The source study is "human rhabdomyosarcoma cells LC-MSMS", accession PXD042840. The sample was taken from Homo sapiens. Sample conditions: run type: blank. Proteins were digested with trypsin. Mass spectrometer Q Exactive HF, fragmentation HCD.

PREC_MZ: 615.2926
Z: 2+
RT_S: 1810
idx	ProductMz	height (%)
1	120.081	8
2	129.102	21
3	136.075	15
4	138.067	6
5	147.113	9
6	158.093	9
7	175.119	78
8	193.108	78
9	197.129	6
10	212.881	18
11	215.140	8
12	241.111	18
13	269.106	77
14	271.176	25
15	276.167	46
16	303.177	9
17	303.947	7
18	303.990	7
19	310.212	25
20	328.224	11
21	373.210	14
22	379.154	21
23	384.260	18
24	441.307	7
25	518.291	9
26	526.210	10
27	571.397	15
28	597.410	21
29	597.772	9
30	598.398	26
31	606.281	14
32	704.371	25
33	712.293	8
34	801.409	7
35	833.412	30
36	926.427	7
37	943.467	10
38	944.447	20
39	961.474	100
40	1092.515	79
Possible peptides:
* HMQEWLETR - confident, 99%
Calculated monoisotopic mass: 1228.5659 Da | Mass error: +3.9 ppm | Explained intensity: 59% | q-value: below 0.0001 | Measured neutral mass: 1228.571 Da
Fragment annotation: 175.12 y1, 276.17 y2, 518.29 y4, 704.37 y5, 833.41 y6, 961.47 y7, 1092.52 y8, 269.11 b2, 526.21 b4, 712.29 b5, 158.09 y1-NH3, 943.47 y7-H2O, 944.45 y7-NH3, 379.15 b3-H2O, 241.11 a2, 606.28 precursor-H2O++